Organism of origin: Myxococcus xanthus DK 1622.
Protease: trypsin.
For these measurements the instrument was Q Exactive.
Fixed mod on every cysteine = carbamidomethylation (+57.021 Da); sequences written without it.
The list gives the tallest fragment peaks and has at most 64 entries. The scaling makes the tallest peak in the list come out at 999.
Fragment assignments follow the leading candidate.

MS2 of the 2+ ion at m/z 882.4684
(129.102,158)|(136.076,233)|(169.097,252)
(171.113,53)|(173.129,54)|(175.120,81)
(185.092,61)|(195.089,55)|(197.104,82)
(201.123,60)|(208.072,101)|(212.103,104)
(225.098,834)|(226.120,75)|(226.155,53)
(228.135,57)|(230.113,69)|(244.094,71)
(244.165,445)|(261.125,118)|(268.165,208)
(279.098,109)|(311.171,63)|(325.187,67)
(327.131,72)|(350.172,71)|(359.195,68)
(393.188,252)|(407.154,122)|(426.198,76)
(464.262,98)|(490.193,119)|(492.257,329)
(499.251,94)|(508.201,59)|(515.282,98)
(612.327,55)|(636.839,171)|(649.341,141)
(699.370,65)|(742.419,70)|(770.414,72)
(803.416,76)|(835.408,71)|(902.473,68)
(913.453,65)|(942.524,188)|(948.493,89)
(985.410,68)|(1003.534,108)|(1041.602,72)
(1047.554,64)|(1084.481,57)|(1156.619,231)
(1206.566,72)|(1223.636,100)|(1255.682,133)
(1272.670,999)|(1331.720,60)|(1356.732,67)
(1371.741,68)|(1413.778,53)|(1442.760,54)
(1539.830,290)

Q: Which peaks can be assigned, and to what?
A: 175.120 (y1 +R); 649.341 (y5); 835.408 (y7 +AD); 948.493 (y8 +L); 1047.554 (y9 +V); 1272.670 (y11 +PQ); 636.839 (y11++); 1371.741 (y12 +V); 1442.760 (y13 +A); 1539.830 (y14 +P); 770.414 (y14++); 225.098 (b2 +SH); 393.188 (b4 +PA); 492.257 (b5 +V); 515.282 (y9-H2O++); 197.104 (a2); 464.262 (a5); 169.097 (PA internal); 171.113 (AV internal); 226.120 (PQ internal); 228.135 (QV internal); 268.165 (PAV internal); 325.187 (VPQ internal)

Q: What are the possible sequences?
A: {"SHPAVPQVLADFAQQR": "highly likely, 90%"}

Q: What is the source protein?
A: Cyclic nucleotide-binding domain protein (MXAN_2521, Q1D9D3), residues 277 to 292.

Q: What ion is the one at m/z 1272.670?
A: m/z 1272.670 is labelled y11, which refers to the last 11 residues (PQVLADFAQQR), charge 1+.

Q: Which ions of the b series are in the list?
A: b2, b4 and b5.